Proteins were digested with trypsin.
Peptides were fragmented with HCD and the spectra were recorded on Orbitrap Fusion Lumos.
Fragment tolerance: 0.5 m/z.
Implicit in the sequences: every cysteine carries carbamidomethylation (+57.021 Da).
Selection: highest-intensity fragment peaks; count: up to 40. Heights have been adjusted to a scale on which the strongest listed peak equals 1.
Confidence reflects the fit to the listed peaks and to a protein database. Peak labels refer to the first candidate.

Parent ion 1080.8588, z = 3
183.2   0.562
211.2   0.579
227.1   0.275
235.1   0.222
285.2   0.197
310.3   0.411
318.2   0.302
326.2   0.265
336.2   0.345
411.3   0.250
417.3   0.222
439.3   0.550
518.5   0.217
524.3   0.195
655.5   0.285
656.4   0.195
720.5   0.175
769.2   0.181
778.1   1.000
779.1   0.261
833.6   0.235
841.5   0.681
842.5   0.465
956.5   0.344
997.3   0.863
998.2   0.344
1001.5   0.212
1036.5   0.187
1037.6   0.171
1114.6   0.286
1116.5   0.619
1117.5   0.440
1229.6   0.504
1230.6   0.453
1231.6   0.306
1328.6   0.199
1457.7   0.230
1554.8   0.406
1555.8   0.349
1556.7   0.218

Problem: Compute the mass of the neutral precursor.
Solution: (m/z − 1.00728) × 3 = 3239.555 Da.

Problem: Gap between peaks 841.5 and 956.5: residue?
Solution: Delta = 115.0; match: aspartate (D) (residue mass 115.0).

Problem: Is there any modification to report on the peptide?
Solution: No modification to report.

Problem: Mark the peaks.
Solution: 417.3 [y3]; 655.5 [y5]; 841.5 [y7]; 956.5 [y8]; 1116.5 [y9]; 1229.6 [y10]; 1328.6 [y11]; 1457.7 [y12]; 1554.8 [y13]; 778.1 [y13++]; 997.3 [y17++]; 235.1 [b2]; 336.2 [b3]; 1036.5 [b9]; 833.6 [y14-H2O++]; 318.2 [b3-H2O]; 1117.5 [y9 iso1]; 1230.6 [y10 iso1]; 1555.8 [y13 iso1]

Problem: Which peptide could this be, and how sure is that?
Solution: YATICQQNGLVPIVEPEVLCDGEHTLER
ID confidence: confident, 99%
Runners-up: -

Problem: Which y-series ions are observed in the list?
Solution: y3, y5, y7, y8, y9, y10, y11, y12, y13 and y17.

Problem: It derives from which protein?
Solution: Fructose-bisphosphate aldolase (A0A913WT73), residues 171 to 198.

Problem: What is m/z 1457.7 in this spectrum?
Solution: The peak at m/z 1457.7 belongs to y12, i.e. the last 12 residues (EVLCDGEHTLER), charge 1+.

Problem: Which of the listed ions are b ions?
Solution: b2, b3 and b9.